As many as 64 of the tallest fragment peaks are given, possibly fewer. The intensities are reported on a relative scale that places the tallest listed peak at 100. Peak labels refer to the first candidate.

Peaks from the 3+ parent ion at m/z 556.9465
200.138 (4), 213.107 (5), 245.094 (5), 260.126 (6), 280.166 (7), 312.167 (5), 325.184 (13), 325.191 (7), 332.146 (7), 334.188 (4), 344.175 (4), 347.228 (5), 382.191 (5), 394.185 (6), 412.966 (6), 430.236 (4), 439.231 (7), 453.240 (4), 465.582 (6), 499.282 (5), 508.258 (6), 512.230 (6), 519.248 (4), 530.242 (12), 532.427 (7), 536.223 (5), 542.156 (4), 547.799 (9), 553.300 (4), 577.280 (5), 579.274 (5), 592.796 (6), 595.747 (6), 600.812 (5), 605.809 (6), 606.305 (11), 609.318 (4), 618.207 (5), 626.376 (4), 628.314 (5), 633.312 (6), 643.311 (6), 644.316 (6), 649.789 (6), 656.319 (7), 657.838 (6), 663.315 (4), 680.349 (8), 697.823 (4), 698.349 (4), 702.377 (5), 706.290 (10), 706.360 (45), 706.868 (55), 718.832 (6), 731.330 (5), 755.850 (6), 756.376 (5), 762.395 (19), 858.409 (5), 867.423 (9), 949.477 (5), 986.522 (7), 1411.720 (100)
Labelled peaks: int PNI 325.184 | int LHM 382.191 | int QPNI 453.240 | y4-H2O 512.230 | y4 530.242 | y10(2+) 600.812 | y5 643.311 | int PNITTE 656.319 | y11(2+) 657.838 | y12(2+) 706.360 | y12(2+) 13C 706.868 | y7-H2O 867.423 | y12 1411.720
Call: EQPNITTEILHMDK
Estimated probability: 90%
Runners-up: none in contention
Modifications: none | Molecular formula: C71H117N19O25S | Error: -0.7 ppm | Bond coverage: 5 of 13 | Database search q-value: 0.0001 | Residues whose order the peaks leave open: E1-Q2, I5-I9, H11-K14

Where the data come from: This one is from Saccharomyces cerevisiae. The peptides come from proteins digested with trypsin. The mass spectrometer was timsTOF Pro.